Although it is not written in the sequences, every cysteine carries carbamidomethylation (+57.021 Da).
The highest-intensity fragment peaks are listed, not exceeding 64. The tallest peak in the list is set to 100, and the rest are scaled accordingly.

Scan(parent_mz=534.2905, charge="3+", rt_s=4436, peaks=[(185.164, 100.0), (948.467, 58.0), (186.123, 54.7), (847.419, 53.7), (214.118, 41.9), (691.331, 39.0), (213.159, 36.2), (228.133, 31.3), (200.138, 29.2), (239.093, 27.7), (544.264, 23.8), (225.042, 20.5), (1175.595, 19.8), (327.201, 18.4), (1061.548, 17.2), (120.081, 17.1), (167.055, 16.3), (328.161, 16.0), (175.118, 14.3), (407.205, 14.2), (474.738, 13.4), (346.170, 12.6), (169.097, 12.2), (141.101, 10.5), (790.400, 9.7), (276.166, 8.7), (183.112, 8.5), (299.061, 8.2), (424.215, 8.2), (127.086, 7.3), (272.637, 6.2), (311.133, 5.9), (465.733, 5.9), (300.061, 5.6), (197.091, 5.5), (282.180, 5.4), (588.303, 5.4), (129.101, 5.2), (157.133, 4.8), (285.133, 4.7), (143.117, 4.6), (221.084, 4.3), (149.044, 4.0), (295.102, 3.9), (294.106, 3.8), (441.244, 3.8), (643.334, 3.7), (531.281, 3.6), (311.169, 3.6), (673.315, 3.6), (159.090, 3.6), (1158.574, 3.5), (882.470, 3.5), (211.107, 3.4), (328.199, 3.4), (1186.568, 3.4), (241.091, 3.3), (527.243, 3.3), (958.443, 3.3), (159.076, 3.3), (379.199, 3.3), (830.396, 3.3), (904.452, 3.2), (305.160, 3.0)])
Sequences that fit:
- VLNVNLTGVFHMTR, probability 99%
Elemental formula: C71H117N21O19S
Cleavages seen: 12 of 13
Species: Nitrospira moscoviensis
Matched peaks:
| m/z | ion |
|---|---|
| 120.081 | imm F |
| 159.076 | internal TG |
| 175.118 | y1 |
| 185.164 | a2 |
| 186.123 | internal NV-CO |
| 200.138 | internal LN-CO |
| 213.159 | b2 |
| 214.118 | internal NV |
| 228.133 | internal LN |
| 272.637 | y4++ |
| 276.166 | y2 |
| 285.133 | internal FH |
| 327.201 | b3 |
| 328.161 | internal NVN |
| 346.170 | y5++ |
| 407.205 | y3 |
| 424.215 | y7++ |
| 441.244 | internal LNVN |
| 465.733 | y8-H2O++ |
| 474.738 | y8++ |
| 531.281 | y9++ |
| 544.264 | y4 |
| 588.303 | y10++ |
| 673.315 | y5-H2O |
| 691.331 | y5 |
| 790.400 | y6 |
| 830.396 | y7-NH3 |
| 847.419 | y7 |
| 948.467 | y8 |
| 1061.548 | y9 |
| 1158.574 | y10-NH3 |
| 1175.595 | y10 |

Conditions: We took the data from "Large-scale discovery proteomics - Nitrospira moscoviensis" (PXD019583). The sample under study is from Nitrospira moscoviensis. The protease used was trypsin. Acquisition was done on Q Exactive.